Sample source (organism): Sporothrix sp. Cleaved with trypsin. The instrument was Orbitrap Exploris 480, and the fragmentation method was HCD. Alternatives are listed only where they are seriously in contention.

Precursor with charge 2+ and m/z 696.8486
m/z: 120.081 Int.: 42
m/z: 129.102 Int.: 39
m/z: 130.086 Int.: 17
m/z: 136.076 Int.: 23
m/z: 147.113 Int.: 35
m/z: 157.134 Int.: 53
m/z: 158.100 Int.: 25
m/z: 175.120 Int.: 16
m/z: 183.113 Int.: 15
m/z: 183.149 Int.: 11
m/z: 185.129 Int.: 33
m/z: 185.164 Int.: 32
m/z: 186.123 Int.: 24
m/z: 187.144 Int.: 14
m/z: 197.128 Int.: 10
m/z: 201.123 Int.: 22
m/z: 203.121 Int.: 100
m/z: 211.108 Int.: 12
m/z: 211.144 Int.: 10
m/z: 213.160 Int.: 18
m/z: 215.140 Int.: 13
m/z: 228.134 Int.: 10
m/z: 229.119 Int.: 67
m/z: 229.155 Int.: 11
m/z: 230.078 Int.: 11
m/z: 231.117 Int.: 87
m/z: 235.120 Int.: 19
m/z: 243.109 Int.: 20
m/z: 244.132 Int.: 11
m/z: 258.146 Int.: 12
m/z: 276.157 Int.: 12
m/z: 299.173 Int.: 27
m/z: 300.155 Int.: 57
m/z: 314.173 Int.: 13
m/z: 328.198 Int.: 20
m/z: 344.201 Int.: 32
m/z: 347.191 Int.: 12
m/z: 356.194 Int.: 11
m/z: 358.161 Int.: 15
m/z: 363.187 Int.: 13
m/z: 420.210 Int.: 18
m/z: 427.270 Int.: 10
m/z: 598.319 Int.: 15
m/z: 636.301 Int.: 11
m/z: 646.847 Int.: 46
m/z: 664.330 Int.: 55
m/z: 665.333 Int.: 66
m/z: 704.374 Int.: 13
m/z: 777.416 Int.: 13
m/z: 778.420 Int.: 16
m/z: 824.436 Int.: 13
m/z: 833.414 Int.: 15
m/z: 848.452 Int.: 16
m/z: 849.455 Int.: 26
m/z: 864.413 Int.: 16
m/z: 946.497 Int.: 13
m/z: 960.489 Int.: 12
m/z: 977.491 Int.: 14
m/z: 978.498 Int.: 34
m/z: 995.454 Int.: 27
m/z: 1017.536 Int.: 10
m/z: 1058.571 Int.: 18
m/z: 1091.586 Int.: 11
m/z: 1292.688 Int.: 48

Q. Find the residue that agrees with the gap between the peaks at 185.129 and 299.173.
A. The spacing of 114.044 matches asparagine (N), whose residue mass is 114.043.

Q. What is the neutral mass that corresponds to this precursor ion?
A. 1391.683 Da, which is the difference m/z − 1.00728 multiplied by 2.

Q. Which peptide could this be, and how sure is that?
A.
* ALNVMDIAMATDK (0.99)

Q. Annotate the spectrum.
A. 129.102 is y1-H2O; 130.086 is y1-NH3; 147.113 is y1; 157.134 is a2; 185.129 is b2; 244.132 is y2-H2O; 299.173 is b3; 363.187 is y3; 636.301 is y6; 864.413 is y8; 995.454 is y9
Likely also present: MVLVGAGGIPHEQLVELAEK [z=3] - 231.117 is b2; 276.157 is y2; 344.201 is b3; 347.191 is y3; 1058.571 is y9; 1292.688 is y11